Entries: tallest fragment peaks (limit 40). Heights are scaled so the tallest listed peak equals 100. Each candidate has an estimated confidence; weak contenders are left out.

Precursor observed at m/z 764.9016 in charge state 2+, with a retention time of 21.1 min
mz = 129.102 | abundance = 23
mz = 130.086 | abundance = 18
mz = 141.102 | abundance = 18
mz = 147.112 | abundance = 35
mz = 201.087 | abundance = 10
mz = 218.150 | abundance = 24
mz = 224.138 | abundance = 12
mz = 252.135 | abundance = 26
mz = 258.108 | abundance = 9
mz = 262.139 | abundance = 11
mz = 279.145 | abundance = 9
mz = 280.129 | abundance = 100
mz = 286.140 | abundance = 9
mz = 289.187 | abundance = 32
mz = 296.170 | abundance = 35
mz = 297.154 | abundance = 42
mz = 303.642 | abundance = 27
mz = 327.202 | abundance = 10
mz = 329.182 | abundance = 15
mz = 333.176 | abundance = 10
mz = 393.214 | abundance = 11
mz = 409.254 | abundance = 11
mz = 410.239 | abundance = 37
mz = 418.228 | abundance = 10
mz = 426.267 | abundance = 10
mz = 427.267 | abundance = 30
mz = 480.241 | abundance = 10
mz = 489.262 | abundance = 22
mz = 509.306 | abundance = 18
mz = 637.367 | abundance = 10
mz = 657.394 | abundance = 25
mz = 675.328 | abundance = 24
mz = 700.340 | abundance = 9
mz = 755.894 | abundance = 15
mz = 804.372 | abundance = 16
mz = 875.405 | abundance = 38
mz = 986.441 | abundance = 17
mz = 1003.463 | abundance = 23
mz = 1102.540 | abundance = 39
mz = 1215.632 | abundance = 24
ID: QK[Carbamidomethyl]IVQAEGEAEAAK
Match probability: 0.75
Next best: none
Neutral mass: 1527.789 Da
Annotated peaks: y1-H2O (129.102); y1-NH3 (130.086); y1 (147.112); internal-AE (201.087); y2 (218.150); internal-AEG (258.108); y3 (289.187); b2-H2O (296.170); b2-NH3 (297.154); b3-H2O (409.254); b3-NH3 (410.239); y4 (418.228); b3 (427.267); y5 (489.262); b4-NH3 (509.306); b5-NH3 (637.367); y7 (675.328); parent-H2O^2 (755.894); y8 (804.372); y9 (875.405); y10-NH3 (986.441); y10 (1003.463); y11 (1102.540); y12 (1215.632)

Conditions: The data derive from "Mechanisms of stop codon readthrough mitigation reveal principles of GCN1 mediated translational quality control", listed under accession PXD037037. The study covers Caenorhabditis elegans and Homo sapiens. The digestion used trypsin. Fragmentation: HCD; instrument: Q Exactive HF.